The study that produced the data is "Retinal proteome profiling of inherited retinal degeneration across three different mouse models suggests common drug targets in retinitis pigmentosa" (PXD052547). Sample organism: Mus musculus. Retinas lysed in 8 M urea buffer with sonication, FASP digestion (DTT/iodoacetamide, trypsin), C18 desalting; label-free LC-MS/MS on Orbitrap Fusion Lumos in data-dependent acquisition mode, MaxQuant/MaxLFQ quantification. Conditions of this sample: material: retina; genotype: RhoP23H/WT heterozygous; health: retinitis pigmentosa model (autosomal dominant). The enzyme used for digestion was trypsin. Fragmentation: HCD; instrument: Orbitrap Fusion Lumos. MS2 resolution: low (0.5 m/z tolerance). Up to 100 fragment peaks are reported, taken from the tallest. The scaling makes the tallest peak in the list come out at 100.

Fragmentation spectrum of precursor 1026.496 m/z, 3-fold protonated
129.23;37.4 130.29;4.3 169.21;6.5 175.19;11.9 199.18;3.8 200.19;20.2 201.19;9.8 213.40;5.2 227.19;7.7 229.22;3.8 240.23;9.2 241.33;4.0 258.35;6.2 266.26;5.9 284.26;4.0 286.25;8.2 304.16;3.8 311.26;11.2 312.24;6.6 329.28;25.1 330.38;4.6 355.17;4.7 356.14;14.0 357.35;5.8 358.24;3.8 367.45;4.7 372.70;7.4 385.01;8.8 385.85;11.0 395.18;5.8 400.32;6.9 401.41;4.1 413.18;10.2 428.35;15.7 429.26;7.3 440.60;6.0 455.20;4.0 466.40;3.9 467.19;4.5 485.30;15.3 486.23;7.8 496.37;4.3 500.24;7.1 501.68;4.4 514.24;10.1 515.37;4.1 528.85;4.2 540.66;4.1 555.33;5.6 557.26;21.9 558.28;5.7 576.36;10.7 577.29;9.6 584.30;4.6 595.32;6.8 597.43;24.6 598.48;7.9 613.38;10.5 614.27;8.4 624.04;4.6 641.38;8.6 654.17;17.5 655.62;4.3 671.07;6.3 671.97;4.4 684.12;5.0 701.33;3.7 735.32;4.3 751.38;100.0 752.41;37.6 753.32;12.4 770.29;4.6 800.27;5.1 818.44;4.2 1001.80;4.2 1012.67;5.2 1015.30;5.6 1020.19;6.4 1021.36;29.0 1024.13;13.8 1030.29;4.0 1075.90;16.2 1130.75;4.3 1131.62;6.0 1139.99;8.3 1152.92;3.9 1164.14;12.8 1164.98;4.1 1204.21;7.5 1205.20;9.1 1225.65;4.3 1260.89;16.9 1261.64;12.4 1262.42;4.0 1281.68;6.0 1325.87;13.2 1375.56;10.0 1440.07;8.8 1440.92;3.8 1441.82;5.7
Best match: AKEVENEQTPVSEPEEEKGSQ(+0.98)PGPPVER, probability 90%
Chemical formula: C129H205N35O52; Theoretical neutral mass: 3076.4473 Da; Matched intensity: 47%; Protein: Band 4.1-like protein 2 (Epb41l2, O70318); Position in protein: 27-54; Order not shown by the fragments: A1-K2, N6-E7, T9-V11, S12-E13, E17-Q21, P22-G23, P25-V26
Explained peaks: [(175.19, "y1"), (200.19, "b2"), (286.25, "y2-H2O"), (304.16, "y2"), (311.26, "b3-H2O"), (329.28, "b3"), (428.35, "b4"), (500.24, "y4"), (514.24, "y14+++"), (557.26, "b5"), (558.28, "b5 isotope"), (597.43, "y5"), (598.48, "y5 isotope"), (613.38, "b11++"), (641.38, "y12++"), (654.17, "y6 or b6-NH3"), (751.38, "y7"), (752.41, "y7 isotope"), (1075.90, "y20++"), (1139.99, "y21++"), (1164.14, "b21++"), (1225.65, "b11"), (1260.89, "y23++"), (1281.68, "y12"), (1325.87, "y24++"), (1375.56, "y25++"), (1440.07, "y26++"), (1441.82, "b13")]